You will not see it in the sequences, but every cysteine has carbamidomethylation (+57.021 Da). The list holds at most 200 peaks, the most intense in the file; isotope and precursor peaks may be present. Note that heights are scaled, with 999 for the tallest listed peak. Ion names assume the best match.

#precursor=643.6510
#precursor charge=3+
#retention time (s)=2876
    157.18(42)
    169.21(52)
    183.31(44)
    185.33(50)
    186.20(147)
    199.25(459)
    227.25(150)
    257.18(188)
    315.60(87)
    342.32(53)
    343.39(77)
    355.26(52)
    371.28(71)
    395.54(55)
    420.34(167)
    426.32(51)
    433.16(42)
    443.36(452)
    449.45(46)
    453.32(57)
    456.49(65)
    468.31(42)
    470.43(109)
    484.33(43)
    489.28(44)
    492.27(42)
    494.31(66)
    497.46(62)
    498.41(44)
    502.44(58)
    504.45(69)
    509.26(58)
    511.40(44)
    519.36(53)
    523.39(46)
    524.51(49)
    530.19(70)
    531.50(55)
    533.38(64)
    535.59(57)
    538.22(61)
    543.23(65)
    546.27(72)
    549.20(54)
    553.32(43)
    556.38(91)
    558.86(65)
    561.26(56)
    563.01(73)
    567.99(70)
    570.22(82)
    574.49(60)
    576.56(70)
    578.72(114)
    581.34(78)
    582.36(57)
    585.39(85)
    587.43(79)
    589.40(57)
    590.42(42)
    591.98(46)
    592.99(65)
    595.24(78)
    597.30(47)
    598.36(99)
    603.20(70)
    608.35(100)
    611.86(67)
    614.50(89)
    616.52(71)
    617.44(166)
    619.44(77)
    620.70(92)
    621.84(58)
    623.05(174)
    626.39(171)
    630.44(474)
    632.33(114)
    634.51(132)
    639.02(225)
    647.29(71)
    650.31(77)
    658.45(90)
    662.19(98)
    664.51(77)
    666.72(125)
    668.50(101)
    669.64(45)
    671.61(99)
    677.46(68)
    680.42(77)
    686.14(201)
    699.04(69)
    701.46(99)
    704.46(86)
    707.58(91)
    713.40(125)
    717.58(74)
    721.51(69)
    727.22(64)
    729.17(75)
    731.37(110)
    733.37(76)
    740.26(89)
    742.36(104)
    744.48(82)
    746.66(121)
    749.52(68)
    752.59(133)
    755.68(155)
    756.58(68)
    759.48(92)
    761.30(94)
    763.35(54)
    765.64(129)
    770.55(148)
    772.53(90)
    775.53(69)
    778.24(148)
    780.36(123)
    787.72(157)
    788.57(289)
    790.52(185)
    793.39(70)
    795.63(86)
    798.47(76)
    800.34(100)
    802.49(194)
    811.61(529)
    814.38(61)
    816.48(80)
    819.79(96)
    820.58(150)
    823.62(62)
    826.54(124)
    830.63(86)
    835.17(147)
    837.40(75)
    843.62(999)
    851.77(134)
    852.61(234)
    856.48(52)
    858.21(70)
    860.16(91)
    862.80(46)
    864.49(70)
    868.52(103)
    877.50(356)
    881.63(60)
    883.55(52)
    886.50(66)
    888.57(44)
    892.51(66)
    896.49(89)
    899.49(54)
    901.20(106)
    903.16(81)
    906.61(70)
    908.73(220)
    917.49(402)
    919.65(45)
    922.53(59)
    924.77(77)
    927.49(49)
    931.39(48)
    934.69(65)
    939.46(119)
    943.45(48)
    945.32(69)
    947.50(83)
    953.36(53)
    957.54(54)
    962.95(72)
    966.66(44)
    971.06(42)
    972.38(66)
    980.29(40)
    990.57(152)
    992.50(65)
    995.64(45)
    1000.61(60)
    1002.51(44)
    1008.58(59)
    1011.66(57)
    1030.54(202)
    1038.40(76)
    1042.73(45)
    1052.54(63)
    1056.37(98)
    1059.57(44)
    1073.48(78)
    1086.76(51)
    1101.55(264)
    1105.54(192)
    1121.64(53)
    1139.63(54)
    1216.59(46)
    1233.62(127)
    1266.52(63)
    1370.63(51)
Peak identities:
a2	199.25
b2	227.25
b3	355.26
y3	420.34
b8^2+	470.43
y4	533.38
y10^2+	617.44
y5	630.44
y11^2+	686.14
b13^2+	755.68
y12^2+	759.48
y6	790.52
b14-H2O^2+	826.54
y7	877.50
y15^2+	908.73
b8	939.46
y8	990.57
b9	1052.54
y9	1105.54
b10	1139.63
y10	1233.62
y11	1370.63
Rank 1: LIQGM[+15.9949]HQDLSCPICLK (0.99)
Mods: oxidation on M5
Chemical formula: C81H137N23O25S3
Mass error: -0.3 ppm
Source protein: Tripartite motif-containing protein 72 (TRIM72, A0A6J0UQD9)
Position in protein: 8-23
Neutral mass: 1927.931 Da
Order taken from the database: C14-K16

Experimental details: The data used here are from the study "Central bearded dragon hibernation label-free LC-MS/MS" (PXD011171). Origin (species): Pogona vitticeps. Proteolysis was carried out with trypsin. What were the spectra measured on? Orbitrap Fusion Lumos. The fragment scans are low resolution (about ±0.5 m/z).